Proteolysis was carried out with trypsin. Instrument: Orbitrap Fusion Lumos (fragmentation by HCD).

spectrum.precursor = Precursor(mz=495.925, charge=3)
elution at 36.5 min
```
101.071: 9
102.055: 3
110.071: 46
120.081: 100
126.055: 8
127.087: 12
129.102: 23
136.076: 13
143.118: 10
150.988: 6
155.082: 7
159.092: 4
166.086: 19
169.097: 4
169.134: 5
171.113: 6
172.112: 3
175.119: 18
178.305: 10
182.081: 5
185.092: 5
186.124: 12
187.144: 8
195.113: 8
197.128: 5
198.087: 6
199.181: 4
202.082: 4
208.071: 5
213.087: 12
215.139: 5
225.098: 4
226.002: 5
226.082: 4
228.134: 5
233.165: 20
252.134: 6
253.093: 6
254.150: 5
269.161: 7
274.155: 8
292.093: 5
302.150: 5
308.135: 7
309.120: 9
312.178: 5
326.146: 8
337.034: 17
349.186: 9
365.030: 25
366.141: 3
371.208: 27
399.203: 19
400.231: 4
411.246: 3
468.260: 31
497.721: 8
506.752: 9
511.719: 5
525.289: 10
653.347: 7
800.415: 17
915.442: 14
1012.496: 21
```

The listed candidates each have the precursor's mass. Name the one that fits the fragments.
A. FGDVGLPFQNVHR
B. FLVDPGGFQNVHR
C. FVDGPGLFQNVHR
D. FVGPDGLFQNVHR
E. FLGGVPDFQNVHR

It is E, FLGGVPDFQNVHR. Number of matched b and y ions: 6 for A, 6 for B, 6 for C, 6 for D and 9 for E.

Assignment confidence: near certain, 99%
Identified fragments: 101.071 is Q immonium, 110.071 is H immonium, 120.081 is F immonium, 175.119 is y1, 228.134 is internal LGG, 233.165 is a2, 254.150 is internal GVP, 312.178 is y2, 411.246 is y3, 506.752 is y8 2+, 525.289 is y4, 653.347 is y5, 800.415 is y6, 915.442 is y7, 1012.496 is y8